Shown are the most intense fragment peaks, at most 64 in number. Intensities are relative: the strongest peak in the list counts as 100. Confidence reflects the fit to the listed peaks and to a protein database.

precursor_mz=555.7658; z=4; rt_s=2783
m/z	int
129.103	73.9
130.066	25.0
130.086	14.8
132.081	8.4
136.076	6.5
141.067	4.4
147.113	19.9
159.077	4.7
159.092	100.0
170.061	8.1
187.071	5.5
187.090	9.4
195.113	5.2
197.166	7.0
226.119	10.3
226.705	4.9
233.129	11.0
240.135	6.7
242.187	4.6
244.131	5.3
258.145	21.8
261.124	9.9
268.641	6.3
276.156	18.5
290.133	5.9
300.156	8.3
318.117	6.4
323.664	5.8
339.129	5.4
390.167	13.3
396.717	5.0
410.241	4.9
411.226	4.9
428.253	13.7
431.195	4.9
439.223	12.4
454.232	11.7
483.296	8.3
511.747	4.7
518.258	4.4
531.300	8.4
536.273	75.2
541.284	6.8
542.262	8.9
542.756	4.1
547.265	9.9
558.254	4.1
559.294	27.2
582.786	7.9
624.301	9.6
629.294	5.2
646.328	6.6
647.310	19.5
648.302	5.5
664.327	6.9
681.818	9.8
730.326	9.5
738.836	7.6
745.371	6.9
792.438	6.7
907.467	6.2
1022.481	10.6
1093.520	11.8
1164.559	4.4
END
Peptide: KLGEMWNNT(-h2o)AADDKQPYEK (90%)
Modified residues: dehydration on T9 | Chemical formula: C97H146N26O32S | Monoisotopic mass: 2219.0317 Da | Precursor mass error: +1.1 ppm | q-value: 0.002 | Residues the ladder does not order: K1-L2, G3-E4
Fragment matches: 147.113 (y_1), 276.156 (y_2), 439.223 (y_3), 536.273 (y_4), 268.641 (y_4 2+), 664.327 (y_5), 792.438 (y_6), 396.717 (y_6 2+), 907.467 (y_7), 454.232 (y_7 2+), 1022.481 (y_8), 511.747 (y_8 2+), 1093.520 (y_9), 547.265 (y_9 2+), 1164.559 (y_10), 582.786 (y_10 2+), 624.301 (y_11 2+), 242.187 (b_2), 428.253 (b_4), 559.294 (b_5), 745.371 (b_6), 129.103 (y_1-H2O), 130.086 (y_1-NH3), 258.145 (y_2-H2O), 130.066 (y_2-NH3 2+), 518.258 (y_4-H2O), 646.328 (y_5-H2O), 647.310 (y_5-NH3), 323.664 (y_5-H2O 2+), 410.241 (b_4-H2O), 411.226 (b_4-NH3), 541.284 (b_5-H2O), 542.262 (b_5-NH3), 648.302 (b_12-H2O 2+), 531.300 (a_5), 159.077 (GE-CO internal), 187.071 (GE internal), 226.119 (QP internal), 233.129 (PY-CO internal), 244.131 (DK internal), 261.124 (PY internal), 300.156 (LGE internal), 390.167 (PYE internal), 431.195 (LGEM internal), 136.076 (Y immonium), 159.092 (W immonium)

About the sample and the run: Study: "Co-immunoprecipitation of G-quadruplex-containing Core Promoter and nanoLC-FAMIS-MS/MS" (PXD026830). Sampled organism(s): Homo sapiens. Sample conditions: strain: HEK293T; material: nuclear extract; extract: pull-down with biotinylated G4-containing core promoter DNA; treatment: vehicle (DMSO). Proteins were subjected to digestion with trypsin. Instrument used: Orbitrap Exploris 480. Fragmentation used: HCD.